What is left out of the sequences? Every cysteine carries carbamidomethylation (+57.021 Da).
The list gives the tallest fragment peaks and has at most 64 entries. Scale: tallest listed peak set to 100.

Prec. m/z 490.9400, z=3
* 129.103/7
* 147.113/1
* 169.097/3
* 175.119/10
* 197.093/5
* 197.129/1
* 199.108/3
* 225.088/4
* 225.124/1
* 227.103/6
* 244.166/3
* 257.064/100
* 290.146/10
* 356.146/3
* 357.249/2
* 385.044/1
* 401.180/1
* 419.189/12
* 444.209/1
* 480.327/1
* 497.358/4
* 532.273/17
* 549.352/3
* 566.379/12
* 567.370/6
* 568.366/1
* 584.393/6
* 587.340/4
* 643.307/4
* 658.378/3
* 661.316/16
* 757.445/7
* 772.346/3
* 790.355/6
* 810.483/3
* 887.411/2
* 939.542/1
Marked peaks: 175.12 [y1], 199.11 [int PE-CO], 227.10 [int PE], 290.15 [y2], 356.15 [int PEE], 401.18 [y3-H2O], 419.19 [y3], 444.21 [y7++], 480.33 [b4-NH3], 497.36 [b4], 532.27 [y4], 566.38 [b5-H2O], 584.39 [b5], 643.31 [y5-H2O], 661.32 [y5], 772.35 [y6-H2O], 790.36 [y6], 810.48 [b7], 887.41 [y7]
Assignment: KRVLSPEELEDR
Match probability: 0.90
PTMs: none
Elemental formula: C62H107N19O22
Error: +9.8 ppm
Residues whose order the peaks leave open: K1-L4

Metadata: Organism of origin: Homo sapiens. Protease used: trypsin. The method of fragmentation was HCD.